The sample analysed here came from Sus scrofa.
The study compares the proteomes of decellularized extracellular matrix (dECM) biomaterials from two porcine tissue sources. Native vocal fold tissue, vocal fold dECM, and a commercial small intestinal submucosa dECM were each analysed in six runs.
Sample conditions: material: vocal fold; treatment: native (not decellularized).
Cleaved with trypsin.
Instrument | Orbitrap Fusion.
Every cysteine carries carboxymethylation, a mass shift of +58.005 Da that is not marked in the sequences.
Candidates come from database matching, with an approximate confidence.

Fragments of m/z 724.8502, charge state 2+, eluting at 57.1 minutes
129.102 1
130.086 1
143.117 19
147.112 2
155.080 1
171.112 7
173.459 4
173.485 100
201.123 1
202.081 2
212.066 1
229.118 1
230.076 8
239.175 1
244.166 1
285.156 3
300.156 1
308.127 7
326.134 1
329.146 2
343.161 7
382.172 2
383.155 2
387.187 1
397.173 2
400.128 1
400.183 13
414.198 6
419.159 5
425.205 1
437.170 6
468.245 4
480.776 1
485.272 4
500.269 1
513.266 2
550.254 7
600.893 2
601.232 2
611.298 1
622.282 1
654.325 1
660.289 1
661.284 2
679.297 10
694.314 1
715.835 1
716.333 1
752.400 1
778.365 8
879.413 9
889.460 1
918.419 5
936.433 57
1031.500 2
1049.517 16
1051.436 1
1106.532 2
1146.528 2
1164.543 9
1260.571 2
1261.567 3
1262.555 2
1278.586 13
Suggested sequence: AVNDLGTVEIECK 0.99
Modified residues: only the fixed ones | Monoisotopic mass: 1447.6865 Da | Cleavages seen: 11 of 12
Fragment matches:
129.102 1 y1-H2O
130.086 1 y1-NH3
143.117 19 a2
147.112 2 y1
155.080 1 ?
171.112 7 b2
173.459 4 ?
173.485 100 ?
201.123 1 int TV
202.081 2 int ND-CO
212.066 1 ?
229.118 1 int DL
230.076 8 int ND
239.175 1 ?
244.166 1 ?
285.156 3 b3
300.156 1 ?
308.127 7 y2
326.134 1 ?
329.146 2 int VND
343.161 7 int NDL
382.172 2 b4-H2O
383.155 2 b4-NH3
387.187 1 int DLGT
397.173 2 ?
400.128 1 ?
400.183 13 b4
414.198 6 ?
419.159 5 y3-H2O
425.205 1 ?
437.170 6 y3
468.245 4 ?
480.776 1 ?
485.272 4 a5
500.269 1 ?
513.266 2 b5
550.254 7 y4
600.893 2 ?
601.232 2 ?
611.298 1 ?
622.282 1 ?
654.325 1 ?
660.289 1 ?
661.284 2 y5-H2O
679.297 10 y5
694.314 1 ?
715.835 1 ?
716.333 1 parent-NH3 2+
752.400 1 b8-H2O
778.365 8 y6
879.413 9 y7
889.460 1 ?
918.419 5 y8-H2O
936.433 57 y8
1031.500 2 y9-H2O
1049.517 16 y9
1051.436 1 ?
1106.532 2 ?
1146.528 2 y10-H2O
1164.543 9 y10
1260.571 2 y11-H2O
1261.567 3 y11-NH3
1262.555 2 ?
1278.586 13 y11